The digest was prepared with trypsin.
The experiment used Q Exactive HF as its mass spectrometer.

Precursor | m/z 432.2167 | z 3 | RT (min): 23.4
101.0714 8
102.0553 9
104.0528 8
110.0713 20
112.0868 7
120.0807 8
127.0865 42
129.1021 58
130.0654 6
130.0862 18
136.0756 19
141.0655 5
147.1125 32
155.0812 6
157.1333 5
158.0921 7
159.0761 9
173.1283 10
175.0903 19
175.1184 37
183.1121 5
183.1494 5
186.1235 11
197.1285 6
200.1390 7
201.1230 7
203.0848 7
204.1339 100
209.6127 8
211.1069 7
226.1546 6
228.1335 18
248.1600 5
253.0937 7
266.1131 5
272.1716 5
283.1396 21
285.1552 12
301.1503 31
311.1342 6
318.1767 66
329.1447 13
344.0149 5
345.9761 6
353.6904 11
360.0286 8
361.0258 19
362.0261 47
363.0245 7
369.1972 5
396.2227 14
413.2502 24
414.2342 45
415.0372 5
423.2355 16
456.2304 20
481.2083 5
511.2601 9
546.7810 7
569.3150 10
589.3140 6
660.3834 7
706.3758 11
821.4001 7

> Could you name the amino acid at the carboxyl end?
R, that is, arginine.

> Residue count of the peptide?
Length: 12 residues.

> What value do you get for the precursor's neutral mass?
1293.628 Da, where the mass equals 3 times (m/z − 1.00728).

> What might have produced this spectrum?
{"AMASIDHISHGR": "near certain"}

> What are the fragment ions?
mz,ion
175.1184,y(1)
369.1972,y(3)
456.2304,y(4)
569.3150,y(5)
706.3758,y(6)
353.6904,y(6)^2+
821.4001,y(7)
511.2601,y(9)^2+
546.7810,y(10)^2+
203.0848,b(2)
158.0921,y(1)-NH3
175.0903,a(2)
104.0528,M immonium
110.0713,H immonium
112.0868,R-NH3 immonium

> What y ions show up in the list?
y1, y3, y4, y5, y6, y7, y9 and y10.